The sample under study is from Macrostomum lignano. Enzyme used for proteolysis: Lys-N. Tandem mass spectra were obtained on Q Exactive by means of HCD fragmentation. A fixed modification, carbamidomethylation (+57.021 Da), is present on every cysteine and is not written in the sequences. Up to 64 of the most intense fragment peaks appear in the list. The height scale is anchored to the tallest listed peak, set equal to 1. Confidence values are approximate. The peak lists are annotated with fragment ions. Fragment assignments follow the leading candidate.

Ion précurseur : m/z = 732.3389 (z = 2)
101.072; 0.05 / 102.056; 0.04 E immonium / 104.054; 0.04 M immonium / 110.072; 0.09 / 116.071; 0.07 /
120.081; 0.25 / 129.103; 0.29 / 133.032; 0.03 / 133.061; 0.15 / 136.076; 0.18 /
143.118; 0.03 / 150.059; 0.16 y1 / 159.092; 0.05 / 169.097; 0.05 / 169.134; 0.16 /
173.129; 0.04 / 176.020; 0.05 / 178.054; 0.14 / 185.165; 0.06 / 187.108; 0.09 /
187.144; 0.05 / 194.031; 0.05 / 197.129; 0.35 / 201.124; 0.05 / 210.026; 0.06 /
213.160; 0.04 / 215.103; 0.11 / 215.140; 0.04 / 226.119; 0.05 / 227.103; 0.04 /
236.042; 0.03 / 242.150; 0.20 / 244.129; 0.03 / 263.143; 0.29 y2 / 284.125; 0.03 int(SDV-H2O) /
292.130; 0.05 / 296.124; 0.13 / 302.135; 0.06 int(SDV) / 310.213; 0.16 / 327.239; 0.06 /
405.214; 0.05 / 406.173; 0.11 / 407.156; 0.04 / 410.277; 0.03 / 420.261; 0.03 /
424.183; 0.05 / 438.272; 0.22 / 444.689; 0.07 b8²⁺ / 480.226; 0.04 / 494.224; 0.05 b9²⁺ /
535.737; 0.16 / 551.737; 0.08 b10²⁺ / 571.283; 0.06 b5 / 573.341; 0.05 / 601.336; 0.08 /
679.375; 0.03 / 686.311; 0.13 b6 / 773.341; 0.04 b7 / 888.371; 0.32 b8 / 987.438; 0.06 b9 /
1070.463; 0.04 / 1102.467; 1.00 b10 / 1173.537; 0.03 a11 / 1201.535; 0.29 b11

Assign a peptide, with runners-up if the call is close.
GERLDDSDVDVIM
Conf.: confident

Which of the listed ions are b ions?
b5, b6, b7, b8, b9, b10 and b11.

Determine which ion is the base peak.
The ion b10 gives the peak at m/z 1102.467; it corresponds to the first 10 residues (GERLDDSDVD), charge 1+.

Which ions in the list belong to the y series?
y1 and y2.

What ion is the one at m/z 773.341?
m/z 773.341 is identified as b7, representing the first 7 residues (GERLDDS), charge 1+.